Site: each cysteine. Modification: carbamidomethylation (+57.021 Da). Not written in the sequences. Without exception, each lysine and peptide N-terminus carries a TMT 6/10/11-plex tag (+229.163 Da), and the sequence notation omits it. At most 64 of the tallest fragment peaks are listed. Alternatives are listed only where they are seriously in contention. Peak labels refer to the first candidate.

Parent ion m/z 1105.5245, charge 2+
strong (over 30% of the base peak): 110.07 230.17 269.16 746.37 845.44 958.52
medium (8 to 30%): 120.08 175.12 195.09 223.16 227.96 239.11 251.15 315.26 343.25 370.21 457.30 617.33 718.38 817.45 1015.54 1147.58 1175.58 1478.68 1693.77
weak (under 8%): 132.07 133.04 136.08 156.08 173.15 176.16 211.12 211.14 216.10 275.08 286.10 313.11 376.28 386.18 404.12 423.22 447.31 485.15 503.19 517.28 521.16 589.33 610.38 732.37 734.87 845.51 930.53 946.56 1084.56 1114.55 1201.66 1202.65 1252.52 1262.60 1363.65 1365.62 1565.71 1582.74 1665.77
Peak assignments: 110.07 = Imm-H | 120.08 = Imm-F | 133.04 = Imm-C(cam) | 211.12 = TH-CO internal | 216.10 = SQ internal | 230.17 = intact tag | 239.11 = TH internal | 251.15 = y2-H2O | 269.16 = y2 | 275.08 = NC internal | 315.26 = a1 | 343.25 = b1 | 370.21 = y3 | 386.18 = FTH internal | 404.12 = NCE internal | 457.30 = b2 | 503.19 = NCEV internal | 517.28 = y4 | 589.33 = a3 | 617.33 = b3 | 718.38 = a4 | 732.37 = y6 | 746.37 = b4 | 817.45 = a5 | 845.44 = b5 | 930.53 = a6 | 958.52 = b6 | 1015.54 = b7 | 1147.58 = a8 | 1175.58 = b8 | 1252.52 = y11 | 1262.60 = b9 | 1363.65 = b10 | 1365.62 = y12 | 1478.68 = b11 | 1565.71 = b12 | 1665.77 = a13 | 1693.77 = b13
Proposed peptides:
#1 INCEVIGCSTDSQFTHL (0.99)
Mods: only the fixed ones
Theoretical neutral mass: 2209.0346 Da
Bonds covered: 15 of 16
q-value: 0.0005
Precursor neutral mass: 2209.034 Da

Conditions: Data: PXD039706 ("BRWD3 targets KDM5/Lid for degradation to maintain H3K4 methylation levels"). The biological material was derived from Drosophila melanogaster. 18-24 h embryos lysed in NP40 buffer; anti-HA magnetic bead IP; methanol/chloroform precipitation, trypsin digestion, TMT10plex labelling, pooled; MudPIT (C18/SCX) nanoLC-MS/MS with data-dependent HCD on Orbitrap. The sample was digested using trypsin. The fragmentation method was HCD, and the measurements were made on Orbitrap Fusion.